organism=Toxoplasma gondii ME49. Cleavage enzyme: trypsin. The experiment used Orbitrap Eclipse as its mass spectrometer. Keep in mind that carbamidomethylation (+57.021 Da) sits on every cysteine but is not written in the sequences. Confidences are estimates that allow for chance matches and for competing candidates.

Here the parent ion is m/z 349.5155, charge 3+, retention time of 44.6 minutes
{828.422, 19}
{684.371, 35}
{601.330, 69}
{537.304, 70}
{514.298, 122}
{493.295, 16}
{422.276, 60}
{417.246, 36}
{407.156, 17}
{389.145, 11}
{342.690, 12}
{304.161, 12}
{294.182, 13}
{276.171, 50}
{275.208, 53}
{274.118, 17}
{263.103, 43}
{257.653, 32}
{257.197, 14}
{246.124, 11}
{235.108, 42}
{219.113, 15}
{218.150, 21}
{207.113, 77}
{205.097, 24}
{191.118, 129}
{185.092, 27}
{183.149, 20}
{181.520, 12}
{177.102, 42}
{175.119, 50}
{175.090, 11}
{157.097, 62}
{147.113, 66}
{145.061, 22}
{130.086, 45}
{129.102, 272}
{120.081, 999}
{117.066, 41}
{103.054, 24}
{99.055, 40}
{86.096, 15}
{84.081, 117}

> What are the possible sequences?
AFGSFDFKK 0.99

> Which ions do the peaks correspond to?
84.081,imm K-NH3
117.066,int(GS-CO)
120.081,imm F
129.102,y1-H2O
130.086,y1-NH3
145.061,int(GS)
147.113,y1
177.102,int(FG-CO)
191.118,a2
205.097,int(FG)
207.113,int(SF-CO)
219.113,b2
235.108,int(SF)
257.197,y2-H2O
263.103,int(FD)
275.208,y2
276.171,int(FK)
342.690,y5^2
407.156,int(GSFD)
422.276,y3
537.304,y4
684.371,y5
828.422,y7

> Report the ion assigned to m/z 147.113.
It is y1 at m/z 147.113: the last residue (K), charge 1+.

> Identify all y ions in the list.
y1, y2, y3, y4, y5 and y7.

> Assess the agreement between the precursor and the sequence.
Using the theoretical m/z of 349.5150, one obtains an error of +1.3 ppm.

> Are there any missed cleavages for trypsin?
The chain stayed uncut after K8, which makes 1.